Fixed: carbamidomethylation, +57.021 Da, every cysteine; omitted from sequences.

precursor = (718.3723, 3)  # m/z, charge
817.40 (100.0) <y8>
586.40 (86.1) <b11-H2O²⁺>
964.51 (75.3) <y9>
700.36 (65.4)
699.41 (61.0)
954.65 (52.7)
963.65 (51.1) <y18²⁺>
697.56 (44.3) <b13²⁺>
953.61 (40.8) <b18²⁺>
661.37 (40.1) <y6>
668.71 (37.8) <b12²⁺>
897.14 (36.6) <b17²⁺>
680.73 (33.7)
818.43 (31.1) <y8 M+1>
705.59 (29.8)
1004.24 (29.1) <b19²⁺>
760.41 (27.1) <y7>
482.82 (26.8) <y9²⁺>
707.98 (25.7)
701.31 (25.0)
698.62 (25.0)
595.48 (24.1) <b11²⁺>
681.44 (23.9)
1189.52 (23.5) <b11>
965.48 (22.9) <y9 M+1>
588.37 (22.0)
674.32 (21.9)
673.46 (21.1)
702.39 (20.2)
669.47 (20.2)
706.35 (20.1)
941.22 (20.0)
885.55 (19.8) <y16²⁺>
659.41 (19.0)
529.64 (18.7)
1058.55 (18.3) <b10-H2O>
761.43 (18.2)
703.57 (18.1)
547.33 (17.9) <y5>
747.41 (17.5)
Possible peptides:
  NLGVDEVTFTLFGVNDALTK - fairly confident, 90%
Molecular formula: C97H153N23O32; Calculated mass: 2152.1052 Da; Precursor error: -4.7 ppm; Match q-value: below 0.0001; Measured neutral mass: 2152.095 Da; Residues whose order the peaks leave open: N1-L2, G3-V4, D5-L11, D16-A17

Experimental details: Protease for the digest: trypsin. Measurements were performed with LTQ Orbitrap Velos as the instrument. Fragment masses are of low resolution, good to about 0.5 m/z.